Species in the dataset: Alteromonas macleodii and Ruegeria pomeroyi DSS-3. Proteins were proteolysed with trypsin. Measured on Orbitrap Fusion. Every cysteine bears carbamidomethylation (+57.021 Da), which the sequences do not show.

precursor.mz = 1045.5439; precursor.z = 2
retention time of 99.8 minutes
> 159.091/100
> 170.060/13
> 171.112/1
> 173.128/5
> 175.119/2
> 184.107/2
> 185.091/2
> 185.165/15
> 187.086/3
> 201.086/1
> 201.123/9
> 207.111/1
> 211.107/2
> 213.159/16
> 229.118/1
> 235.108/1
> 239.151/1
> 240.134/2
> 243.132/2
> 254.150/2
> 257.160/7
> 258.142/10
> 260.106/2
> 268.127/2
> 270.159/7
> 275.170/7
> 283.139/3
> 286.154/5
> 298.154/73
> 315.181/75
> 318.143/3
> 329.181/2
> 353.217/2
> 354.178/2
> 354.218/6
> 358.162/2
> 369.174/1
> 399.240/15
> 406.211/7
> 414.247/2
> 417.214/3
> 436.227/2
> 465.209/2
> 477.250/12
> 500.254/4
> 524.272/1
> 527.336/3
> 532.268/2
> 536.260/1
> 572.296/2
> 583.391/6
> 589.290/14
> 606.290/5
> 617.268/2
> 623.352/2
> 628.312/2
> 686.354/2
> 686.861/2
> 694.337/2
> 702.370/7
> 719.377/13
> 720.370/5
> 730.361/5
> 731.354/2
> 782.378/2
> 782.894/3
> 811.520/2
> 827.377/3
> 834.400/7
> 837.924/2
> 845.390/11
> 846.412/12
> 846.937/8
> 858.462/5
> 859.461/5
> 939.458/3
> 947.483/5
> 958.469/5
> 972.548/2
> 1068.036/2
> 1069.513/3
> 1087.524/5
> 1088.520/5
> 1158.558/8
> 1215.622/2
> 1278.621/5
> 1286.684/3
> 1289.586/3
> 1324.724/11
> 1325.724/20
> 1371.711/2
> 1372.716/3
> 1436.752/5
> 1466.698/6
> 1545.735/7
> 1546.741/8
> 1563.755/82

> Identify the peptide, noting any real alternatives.
LVWKPSTTTELDLEAMQK
Confidence in the match: very strong, 99%

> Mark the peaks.
275.170 is y2, 406.211 is y3, 477.250 is y4, 606.290 is y5, 719.377 is y6, 834.400 is y7, 947.483 is y8, 589.290 is y10(2+), 1278.621 is y11, 1466.698 is y13, 1563.755 is y14, 782.378 is y14(2+), 939.458 is y16(2+), 213.159 is b2, 399.240 is b3, 527.336 is b4, 1371.711 is b12, 686.354 is b12(2+), 257.160 is y2-18, 258.142 is y2-17, 1545.735 is y14-18, 185.165 is a2, 185.091 is int(PS), 201.086 is int(EA), 201.123 is int(LD-28), 229.118 is int(LD), 243.132 is int(EL), 260.106 is int(MQ), 286.154 is int(VW), 315.181 is int(WK), 358.162 is int(ELD), 414.247 is int(VWK), 159.091 is immonium W, 686.861 is b12(2+) isotope, 1372.716 is b12 isotope, 1546.741 is y14-18 isotope

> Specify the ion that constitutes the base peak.
The signal at m/z 159.091 is annotated immonium W: the immonium ion of tryptophan.